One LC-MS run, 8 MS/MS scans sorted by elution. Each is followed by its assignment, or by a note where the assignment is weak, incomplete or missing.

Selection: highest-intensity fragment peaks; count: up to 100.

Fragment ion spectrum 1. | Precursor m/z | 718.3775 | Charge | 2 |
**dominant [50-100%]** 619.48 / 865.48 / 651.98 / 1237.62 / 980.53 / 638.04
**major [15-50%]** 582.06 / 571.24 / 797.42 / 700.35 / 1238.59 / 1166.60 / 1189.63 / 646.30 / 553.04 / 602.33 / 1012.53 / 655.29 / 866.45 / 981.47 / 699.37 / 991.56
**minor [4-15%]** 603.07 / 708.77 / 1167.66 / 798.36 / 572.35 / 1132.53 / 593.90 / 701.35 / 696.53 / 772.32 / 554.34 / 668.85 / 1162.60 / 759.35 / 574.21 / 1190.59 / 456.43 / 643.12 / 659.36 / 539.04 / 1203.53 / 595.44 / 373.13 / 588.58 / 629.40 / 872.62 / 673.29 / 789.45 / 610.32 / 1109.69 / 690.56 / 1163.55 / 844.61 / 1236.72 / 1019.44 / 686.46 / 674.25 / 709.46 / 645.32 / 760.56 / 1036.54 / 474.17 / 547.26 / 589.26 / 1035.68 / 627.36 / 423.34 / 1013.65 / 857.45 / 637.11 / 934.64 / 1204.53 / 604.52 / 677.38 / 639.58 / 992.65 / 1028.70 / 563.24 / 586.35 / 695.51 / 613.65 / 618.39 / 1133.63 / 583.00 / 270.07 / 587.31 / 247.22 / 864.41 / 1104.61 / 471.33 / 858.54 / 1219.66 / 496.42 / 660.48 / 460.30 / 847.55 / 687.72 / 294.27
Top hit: VVAGEDPITHLGLD
Match confidence: 99%
Chemical formula: C63H102N16O22
Calculated monoisotopic mass: 1434.7355 Da
Share of listed intensity explained: 47%
Bonds covered: 12 of 13
From protein: Myo-inositol-1-phosphate synthase (MXAN_0452, Q1DF51)
Taxon: Myxococcus xanthus
Residues whose order the peaks leave open: P7-I8
Peak assignments: 247.22 (y2+) | 554.34 (y5+) | 571.24 (b6+) | 572.35 (b6+ isotope) | 595.44 (b12++) | 619.48 (y12++) | 651.98 (b13++) | 655.29 (y6+) | 668.85 (y13++) | 709.46 (p-H2O++) | 847.55 (y8-H2O+) | 864.41 (b9-H2O+) | 865.48 (y8+) | 866.45 (y8+ isotope) | 980.53 (y9+) | 981.47 (y9+ isotope) | 991.56 (a10+) | 1019.44 (b10+) | 1104.61 (a11+) | 1109.69 (y10+) | 1132.53 (b11+) | 1133.63 (b11+ isotope) | 1166.60 (y11+) | 1167.66 (y11+ isotope) | 1189.63 (b12+) | 1190.59 (b12+ isotope) | 1219.66 (y12-H2O+) | 1237.62 (y12+) | 1238.59 (y12+ isotope)

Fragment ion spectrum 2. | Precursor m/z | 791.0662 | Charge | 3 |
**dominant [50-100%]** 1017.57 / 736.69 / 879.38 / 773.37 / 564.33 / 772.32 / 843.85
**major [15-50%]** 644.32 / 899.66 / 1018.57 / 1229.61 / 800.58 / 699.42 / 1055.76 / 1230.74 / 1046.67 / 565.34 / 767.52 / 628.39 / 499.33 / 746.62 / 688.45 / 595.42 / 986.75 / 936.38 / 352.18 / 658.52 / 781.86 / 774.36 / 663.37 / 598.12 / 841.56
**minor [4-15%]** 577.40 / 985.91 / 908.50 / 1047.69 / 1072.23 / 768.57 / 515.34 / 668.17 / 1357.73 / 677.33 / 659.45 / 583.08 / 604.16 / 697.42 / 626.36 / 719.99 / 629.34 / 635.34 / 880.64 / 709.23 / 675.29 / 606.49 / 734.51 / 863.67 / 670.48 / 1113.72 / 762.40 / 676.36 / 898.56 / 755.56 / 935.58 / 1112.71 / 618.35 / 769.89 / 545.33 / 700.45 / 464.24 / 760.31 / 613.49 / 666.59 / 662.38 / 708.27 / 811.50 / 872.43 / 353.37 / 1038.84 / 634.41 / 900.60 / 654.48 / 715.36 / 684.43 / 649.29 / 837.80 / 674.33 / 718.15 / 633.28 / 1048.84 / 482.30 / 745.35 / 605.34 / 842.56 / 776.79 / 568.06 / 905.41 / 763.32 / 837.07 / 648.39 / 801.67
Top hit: FLADKDFAQQC[Carbamidomethyl]FVTAEPIAAK with an M+1 precursor
Match confidence: 80%
Runners-up: FLADKDFAQQ[Deamidated]C[Carbamidomethyl]FVTAEPIAAK (5%); something unlisted (15%)
From protein: Thiamine pyrimidine synthase (MXAN_2831, Q1D8I1)
Taxon: Myxococcus xanthus
Peak assignments, taking the likeliest candidate: 482.30 (y5-NH3+) | 499.33 (y5+) | 583.08 (b10++) | 628.39 (y6+) | 668.17 (y12++) | 699.42 (y7+) | 700.45 (y7+ isotope) | 736.69 (b12++) | 767.52 (y14++) | 776.79 (b13-H2O++) | 800.58 (y8+) | 801.67 (y8+ isotope) | 898.56 (y16++) | 899.66 (y9+) | 900.60 (y9+ isotope) | 908.50 (b8+) | 936.38 (b16++) | 1046.67 (y10+) | 1047.69 (y10+ isotope) | 1055.76 (y19++)

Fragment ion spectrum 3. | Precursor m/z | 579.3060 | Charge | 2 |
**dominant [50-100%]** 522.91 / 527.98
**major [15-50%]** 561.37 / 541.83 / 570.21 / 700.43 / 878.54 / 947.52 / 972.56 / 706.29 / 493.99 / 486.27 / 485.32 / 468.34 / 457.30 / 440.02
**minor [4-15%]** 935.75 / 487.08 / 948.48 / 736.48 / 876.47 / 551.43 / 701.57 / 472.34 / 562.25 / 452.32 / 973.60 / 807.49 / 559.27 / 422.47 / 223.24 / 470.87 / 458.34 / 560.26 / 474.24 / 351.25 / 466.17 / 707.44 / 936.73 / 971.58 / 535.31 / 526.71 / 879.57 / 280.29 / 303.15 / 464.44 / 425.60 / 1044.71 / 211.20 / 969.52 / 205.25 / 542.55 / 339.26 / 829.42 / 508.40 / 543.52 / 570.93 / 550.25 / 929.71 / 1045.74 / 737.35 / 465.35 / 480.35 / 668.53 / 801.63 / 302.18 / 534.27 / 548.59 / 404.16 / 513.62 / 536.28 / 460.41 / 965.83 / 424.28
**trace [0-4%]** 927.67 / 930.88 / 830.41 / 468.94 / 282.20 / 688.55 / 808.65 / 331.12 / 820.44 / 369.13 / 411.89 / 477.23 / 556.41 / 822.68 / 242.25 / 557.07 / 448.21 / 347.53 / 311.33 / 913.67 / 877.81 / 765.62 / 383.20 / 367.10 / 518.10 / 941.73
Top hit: LPAGLFHAAGFG
Match confidence: 99%
Chemical formula: C56H80N14O13
Calculated monoisotopic mass: 1156.6029 Da
Share of listed intensity explained: 40%
Bonds covered: 11 of 11
From protein: Outer membrane protein assembly factor BamA (MXAN_4728, Q1D383)
Taxon: Myxococcus xanthus
Residues whose order the peaks leave open: none
Peak assignments: 211.20 (b2+) | 223.24 (y2+) | 282.20 (b3+) | 311.33 (a4+) | 339.26 (b4+) | 351.25 (y4+) | 440.02 (b9++) | 452.32 (b5+) | 468.34 (b10++) | 522.91 (y11++) | 541.83 (b11++) | 559.27 (y6+) | 570.21 (p-H2O++) | 706.29 (y7+) | 707.44 (y7+ isotope) | 736.48 (b7+) | 737.35 (b7+ isotope) | 807.49 (b8+) | 808.65 (b8+ isotope) | 876.47 (y9+) | 878.54 (b9+) | 879.57 (b9+ isotope) | 947.52 (y10+) | 948.48 (y10+ isotope)

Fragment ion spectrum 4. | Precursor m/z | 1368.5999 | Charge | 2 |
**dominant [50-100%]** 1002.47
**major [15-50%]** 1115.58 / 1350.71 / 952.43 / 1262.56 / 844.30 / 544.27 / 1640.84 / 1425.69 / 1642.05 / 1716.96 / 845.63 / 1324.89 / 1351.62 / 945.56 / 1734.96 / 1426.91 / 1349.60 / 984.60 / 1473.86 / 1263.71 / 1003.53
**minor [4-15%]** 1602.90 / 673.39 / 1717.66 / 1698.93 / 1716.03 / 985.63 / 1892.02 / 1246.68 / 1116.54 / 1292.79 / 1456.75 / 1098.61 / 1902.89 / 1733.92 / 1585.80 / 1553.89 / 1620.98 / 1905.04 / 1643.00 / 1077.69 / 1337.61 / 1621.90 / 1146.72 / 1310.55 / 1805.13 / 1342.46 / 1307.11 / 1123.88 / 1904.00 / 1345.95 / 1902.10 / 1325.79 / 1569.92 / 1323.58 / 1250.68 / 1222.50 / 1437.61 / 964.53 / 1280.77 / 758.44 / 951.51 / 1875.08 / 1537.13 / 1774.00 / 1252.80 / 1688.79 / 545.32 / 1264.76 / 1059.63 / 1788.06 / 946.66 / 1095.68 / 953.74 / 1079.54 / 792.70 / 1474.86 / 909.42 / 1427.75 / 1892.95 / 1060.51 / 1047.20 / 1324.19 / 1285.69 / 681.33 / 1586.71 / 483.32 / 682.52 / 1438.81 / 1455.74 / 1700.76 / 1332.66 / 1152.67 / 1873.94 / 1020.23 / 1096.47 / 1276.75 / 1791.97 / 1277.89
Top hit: DQSNGTIDTYSQYFLGTGNEPGTNR with an M+1 precursor
Match confidence: 85%
Runners-up: something unlisted (15%)
Chemical formula: C115H171N33O45
Calculated monoisotopic mass: 2734.2107 Da
Share of listed intensity explained: 38%
Bonds covered: 11 of 24
From protein: Lipoprotein (MXAN_0962, Q1DDQ0)
Taxon: Myxococcus xanthus
Residues whose order the peaks leave open: D1-Q2, S3-Y10, G18-N19, P21-R25
Peak assignments: 544.27 (y5+) | 545.32 (y5+ isotope) | 673.39 (y6+) | 844.30 (y8+) | 945.56 (y9+) | 946.66 (y9+ isotope) | 1002.47 (y10+) | 1003.53 (y10+ isotope) | 1098.61 (y11-NH3+) | 1115.58 (y11+) | 1116.54 (y11+ isotope) | 1246.68 (y23++) | 1262.56 (y12+) | 1263.71 (y12+ isotope) | 1310.55 (b12+) | 1425.69 (y13+) | 1455.74 (b13-H2O+) | 1553.89 (y14+) | 1640.84 (y15+) | 1733.92 (b15+) | 1873.94 (b17-H2O+) | 1875.08 (b17-H2O+ isotope)

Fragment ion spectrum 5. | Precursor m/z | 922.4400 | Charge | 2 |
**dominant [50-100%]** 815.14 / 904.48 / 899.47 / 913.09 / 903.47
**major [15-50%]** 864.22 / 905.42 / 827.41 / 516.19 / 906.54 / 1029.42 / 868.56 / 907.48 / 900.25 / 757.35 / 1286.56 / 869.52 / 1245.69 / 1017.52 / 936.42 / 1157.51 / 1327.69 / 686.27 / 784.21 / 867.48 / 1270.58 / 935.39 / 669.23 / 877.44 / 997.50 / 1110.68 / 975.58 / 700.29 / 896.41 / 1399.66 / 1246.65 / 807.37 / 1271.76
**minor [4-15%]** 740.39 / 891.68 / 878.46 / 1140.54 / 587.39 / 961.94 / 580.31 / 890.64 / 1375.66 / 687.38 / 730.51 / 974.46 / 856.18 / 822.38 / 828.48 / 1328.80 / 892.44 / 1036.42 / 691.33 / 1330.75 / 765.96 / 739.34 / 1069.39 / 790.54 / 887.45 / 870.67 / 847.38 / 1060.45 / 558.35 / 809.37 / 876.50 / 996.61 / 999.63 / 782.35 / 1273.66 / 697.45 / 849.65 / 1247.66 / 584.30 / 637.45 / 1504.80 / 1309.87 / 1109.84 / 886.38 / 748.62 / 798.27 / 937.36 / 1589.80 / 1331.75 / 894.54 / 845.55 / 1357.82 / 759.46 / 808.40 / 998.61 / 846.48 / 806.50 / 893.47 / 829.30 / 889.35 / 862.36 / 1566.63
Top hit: SLLMLEQDSPNFELAH
Match confidence: 99%
Chemical formula: C81H126N20O27S
Calculated monoisotopic mass: 1842.8822 Da
Share of listed intensity explained: 18%
Bonds covered: 8 of 15
From protein: Tetratricopeptide repeat protein (MXAN_5319, Q1D1K3)
Taxon: Myxococcus xanthus
Residues whose order the peaks leave open: S1-L2, D8-S9, P10-F12, E13-H16
Peak assignments: 558.35 (b5+) | 687.38 (b6+) | 700.29 (y12++) | 765.96 (y13++) | 809.37 (y7-H2O+) | 822.38 (y14++) | 827.41 (y7+) | 828.48 (y7+ isotope) | 896.41 (y8-H2O+) | 913.09 (p-H2O++) | 1017.52 (b9+) | 1029.42 (y9+) | 1157.51 (y10+) | 1286.56 (y11+) | 1375.66 (b12+) | 1399.66 (y12+)

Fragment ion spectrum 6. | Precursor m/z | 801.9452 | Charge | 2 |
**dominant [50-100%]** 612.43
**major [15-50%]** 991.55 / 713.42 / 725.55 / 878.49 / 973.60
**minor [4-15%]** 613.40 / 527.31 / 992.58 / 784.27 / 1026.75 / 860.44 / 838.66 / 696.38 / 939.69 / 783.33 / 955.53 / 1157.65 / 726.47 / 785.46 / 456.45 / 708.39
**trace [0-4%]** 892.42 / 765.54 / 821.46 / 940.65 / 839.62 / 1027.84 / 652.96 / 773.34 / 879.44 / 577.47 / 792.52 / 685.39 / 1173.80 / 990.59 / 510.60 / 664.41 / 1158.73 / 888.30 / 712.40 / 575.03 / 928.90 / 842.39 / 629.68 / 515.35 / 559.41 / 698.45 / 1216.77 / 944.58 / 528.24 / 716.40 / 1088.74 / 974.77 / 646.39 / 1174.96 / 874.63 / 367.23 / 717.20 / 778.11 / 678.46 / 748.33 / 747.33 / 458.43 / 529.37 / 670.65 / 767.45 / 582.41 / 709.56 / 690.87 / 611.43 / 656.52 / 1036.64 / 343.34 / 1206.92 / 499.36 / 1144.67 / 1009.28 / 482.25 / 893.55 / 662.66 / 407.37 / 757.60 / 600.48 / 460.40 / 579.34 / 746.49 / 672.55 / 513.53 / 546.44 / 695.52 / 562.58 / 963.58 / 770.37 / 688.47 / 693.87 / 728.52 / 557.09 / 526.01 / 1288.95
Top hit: AVSGDFSTLIPGAVLR
Match confidence: 99%
Chemical formula: C72H119N19O22
Calculated monoisotopic mass: 1601.8777 Da
Share of listed intensity explained: 58%
Bonds covered: 8 of 15
From protein: Adventurous gliding motility protein CglE (MXAN_4866, Q1D2U9)
Taxon: Myxococcus xanthus
Residues whose order the peaks leave open: A1-D5, G12-A13, V14-R16
Peak assignments: 515.35 (y5+) | 559.41 (b6-H2O+) | 577.47 (b6+) | 612.43 (y6+) | 613.40 (y6+ isotope) | 646.39 (b7-H2O+) | 664.41 (b7+) | 725.55 (y7+) | 726.47 (y7+ isotope) | 765.54 (b8+) | 838.66 (y8+) | 839.62 (y8+ isotope) | 860.44 (b9-H2O+) | 878.49 (b9+) | 879.44 (b9+ isotope) | 939.69 (y9+) | 940.65 (y9+ isotope) | 973.60 (b10-H2O+) | 974.77 (b10-H2O+ isotope) | 991.55 (b10+) | 992.58 (b10+ isotope) | 1026.75 (y10+) | 1027.84 (y10+ isotope) | 1088.74 (b11+) | 1173.80 (y11+) | 1174.96 (y11+ isotope) | 1216.77 (b13+)

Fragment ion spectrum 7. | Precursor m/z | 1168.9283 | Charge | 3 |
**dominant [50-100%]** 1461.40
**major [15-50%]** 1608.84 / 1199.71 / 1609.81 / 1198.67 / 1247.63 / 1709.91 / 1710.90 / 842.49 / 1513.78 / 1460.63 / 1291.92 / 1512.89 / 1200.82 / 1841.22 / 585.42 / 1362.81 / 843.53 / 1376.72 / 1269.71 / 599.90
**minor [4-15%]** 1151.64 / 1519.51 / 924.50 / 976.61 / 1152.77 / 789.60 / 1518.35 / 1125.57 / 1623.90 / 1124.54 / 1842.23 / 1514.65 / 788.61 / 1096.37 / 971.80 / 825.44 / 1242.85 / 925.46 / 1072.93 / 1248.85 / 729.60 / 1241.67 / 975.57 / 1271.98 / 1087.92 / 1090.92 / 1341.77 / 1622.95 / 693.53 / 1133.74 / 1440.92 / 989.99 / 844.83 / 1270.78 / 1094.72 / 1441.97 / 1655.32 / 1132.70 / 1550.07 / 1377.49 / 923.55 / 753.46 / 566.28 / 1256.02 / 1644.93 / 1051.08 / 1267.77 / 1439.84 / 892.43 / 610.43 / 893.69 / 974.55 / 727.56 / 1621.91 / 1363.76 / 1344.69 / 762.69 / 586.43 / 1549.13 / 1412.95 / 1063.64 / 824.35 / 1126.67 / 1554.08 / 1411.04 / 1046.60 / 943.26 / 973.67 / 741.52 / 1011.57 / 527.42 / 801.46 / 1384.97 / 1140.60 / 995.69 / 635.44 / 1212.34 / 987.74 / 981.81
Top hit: TPSLADPAAVASC[Carbamidomethyl]PLAVN[Deamidated]DLTGLAPMQPGAFGTHR
Match confidence: 85%
Runners-up: something unlisted (15%)
Chemical formula: C152H242N42O49S2
Calculated monoisotopic mass: 3503.7177 Da
Share of listed intensity explained: 26%
Bonds covered: 10 of 34
From protein: Uncharacterized protein (MXAN_3053, Q1D7W2)
Taxon: Myxococcus xanthus
Residues whose order the peaks leave open: T1-L4, A5-D6, P7-A8, A9-V10, A11-C13, P14-V17, N18-T21, G22-L23, P25-Q27, P28-R35
Peak assignments: 585.42 (b6+) | 586.43 (b6+ isotope) | 599.90 (y11++) | 635.44 (y12++) | 727.56 (y7-H2O+) | 753.46 (b8+) | 825.44 (y8-NH3+) | 842.49 (y8+) | 843.53 (y8+ isotope) | 923.55 (b10+) | 976.61 (b11-H2O+) | 1063.64 (b12-H2O+) | 1132.70 (y22++) | 1198.67 (y11+) | 1241.67 (b13+) | 1269.71 (y12+) | 1270.78 (y12+ isotope) | 1291.92 (y25++) | 1376.72 (y27++) | 1439.84 (y14+) | 1460.63 (y29++) | 1518.35 (y30++ or b31++) | 1554.08 (y31++) | 1621.91 (b17+) | 1622.95 (b17+ isotope)

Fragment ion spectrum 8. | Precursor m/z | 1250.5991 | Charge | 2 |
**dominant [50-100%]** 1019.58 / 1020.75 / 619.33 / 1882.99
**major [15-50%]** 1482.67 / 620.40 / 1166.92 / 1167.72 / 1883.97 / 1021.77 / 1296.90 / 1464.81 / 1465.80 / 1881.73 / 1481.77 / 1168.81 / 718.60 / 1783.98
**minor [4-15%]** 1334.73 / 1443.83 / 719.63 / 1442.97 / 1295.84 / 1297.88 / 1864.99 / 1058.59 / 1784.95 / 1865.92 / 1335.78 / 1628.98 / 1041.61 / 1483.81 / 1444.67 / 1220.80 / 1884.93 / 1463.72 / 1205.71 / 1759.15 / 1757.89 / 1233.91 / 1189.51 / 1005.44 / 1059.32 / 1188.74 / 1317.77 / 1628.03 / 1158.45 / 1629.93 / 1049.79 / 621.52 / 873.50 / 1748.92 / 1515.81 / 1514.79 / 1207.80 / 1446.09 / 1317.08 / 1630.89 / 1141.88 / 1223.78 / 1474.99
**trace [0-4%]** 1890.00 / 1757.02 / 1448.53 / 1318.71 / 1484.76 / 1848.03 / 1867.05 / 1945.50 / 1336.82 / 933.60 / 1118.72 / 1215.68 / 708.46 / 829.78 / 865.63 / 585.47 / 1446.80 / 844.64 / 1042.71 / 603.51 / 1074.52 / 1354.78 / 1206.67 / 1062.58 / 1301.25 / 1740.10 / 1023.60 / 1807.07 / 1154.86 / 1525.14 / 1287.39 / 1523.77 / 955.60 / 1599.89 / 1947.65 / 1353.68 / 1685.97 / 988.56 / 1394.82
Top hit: GQAELGGMENAFEFPGFVPAYIR
Match confidence: 90%
Chemical formula: C115H166N28O33S
Calculated monoisotopic mass: 2499.1893 Da
Share of listed intensity explained: 43%
Bonds covered: 9 of 22
From protein: Urocanate hydratase (hutU, Q1D4A7)
Taxon: Myxococcus xanthus
Residues whose order the peaks leave open: G1-M8, N10-A11, P15-G16, P19-R23
Peak assignments: 585.47 (a7+) | 619.33 (y5+) | 620.40 (y5+ isotope) | 718.60 (y6+) | 865.63 (y7+) | 873.50 (b9+) | 1019.58 (y9+) | 1041.61 (b11-NH3+) | 1042.71 (b11-NH3+ isotope) | 1058.59 (b11+) | 1166.92 (y10+) | 1188.74 (b12-NH3+) | 1205.71 (b12+) | 1206.67 (b12+ isotope) | 1295.84 (y11+) | 1317.77 (b13-NH3+) | 1318.71 (b13-NH3+ isotope) | 1334.73 (b13+) | 1335.78 (b13+ isotope) | 1442.97 (y12+) | 1443.83 (y12+ isotope) | 1463.72 (b14-H2O+) | 1464.81 (b14-NH3+) | 1465.80 (b14-NH3+ isotope) | 1481.77 (b14+) | 1628.03 (y14+) | 1757.02 (y15+) | 1864.99 (b18-NH3+) | 1865.92 (b18-NH3+ isotope)

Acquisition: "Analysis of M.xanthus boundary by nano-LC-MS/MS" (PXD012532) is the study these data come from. Species sampled: Myxococcus xanthus DK 1622. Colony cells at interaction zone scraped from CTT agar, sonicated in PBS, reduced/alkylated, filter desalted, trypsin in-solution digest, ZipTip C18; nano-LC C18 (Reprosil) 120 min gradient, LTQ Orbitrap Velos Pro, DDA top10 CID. Experimental condition: strain: DK1622; material: colony cells from interaction zone; medium: CTT agar (1.5%); pairing: wild type with wild type (non-boundary); genotype: wild type. The peptides result from digestion with trypsin. Acquisition: CID on LTQ Orbitrap Velos. Expect fragment mass errors of up to 0.5 m/z.